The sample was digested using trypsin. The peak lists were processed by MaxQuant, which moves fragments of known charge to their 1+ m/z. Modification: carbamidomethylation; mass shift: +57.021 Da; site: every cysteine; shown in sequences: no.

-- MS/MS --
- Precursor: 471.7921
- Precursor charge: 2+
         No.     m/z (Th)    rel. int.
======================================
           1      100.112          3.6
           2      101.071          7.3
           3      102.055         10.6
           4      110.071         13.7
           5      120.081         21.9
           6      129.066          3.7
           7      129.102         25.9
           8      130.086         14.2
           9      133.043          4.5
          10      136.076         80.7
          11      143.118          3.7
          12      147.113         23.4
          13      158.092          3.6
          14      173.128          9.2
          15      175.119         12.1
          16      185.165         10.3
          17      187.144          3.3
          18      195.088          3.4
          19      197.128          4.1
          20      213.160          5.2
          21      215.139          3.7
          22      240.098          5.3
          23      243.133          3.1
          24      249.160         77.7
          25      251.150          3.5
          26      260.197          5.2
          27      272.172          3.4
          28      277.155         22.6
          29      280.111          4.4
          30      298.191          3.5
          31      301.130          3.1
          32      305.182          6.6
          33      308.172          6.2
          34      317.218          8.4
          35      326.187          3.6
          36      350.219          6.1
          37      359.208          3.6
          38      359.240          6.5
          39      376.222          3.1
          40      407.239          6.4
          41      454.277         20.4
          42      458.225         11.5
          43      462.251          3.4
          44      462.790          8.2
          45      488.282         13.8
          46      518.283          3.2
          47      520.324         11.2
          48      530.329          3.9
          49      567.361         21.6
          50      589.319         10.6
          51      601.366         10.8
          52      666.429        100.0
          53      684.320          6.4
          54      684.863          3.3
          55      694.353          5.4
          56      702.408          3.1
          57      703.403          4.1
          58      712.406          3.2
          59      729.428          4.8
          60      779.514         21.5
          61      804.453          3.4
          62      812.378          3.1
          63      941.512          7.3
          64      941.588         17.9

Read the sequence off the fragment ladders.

Taking the precursor at m/z 471.7921 with its charge of 2+, we get a neutral mass of 941.570 Da.

Stepping through the y ions from the C-terminus, beginning from water plus a proton (19.018):
y1 147.113: +128.095 = K
y2 260.197: +113.084 = L/I
y3 317.218: +57.021 = G
y4 454.277: +137.059 = H
y5 567.361: +113.084 = L/I
y6 666.429: +99.068 = V
y7 779.514: +113.085 = L/I
The gap from the last y ion to the whole peptide (MH+) is 163.06, which corresponds to Y

The b ladder begins at 1.007 (a proton) and is read from the N-terminus:
b2 277.155: +276.148 = a gap that may be L/I + Y (this step gives no order)
b3 376.222: +99.067 = V

The match is the peptide YIVIHGIK. Its calculated mass is 941.570 Da. These steps cannot tell L from I.

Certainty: 0.99
Ions assigned: H immonium 110.071, y1-18 129.102, y1-17 130.086, Y immonium 136.076, y1 147.113, IV-28 internal 185.165, HG internal 195.088, IV internal 213.160, a2 249.160, IH internal 251.150, y2 260.197, b2 277.155, IHG internal 308.172, y3 317.218, VIH internal 350.219, b3 376.222, VIHG internal 407.239, y4 454.277, precursor-18^2 462.790, y5 567.361, y6 666.429, y7 779.514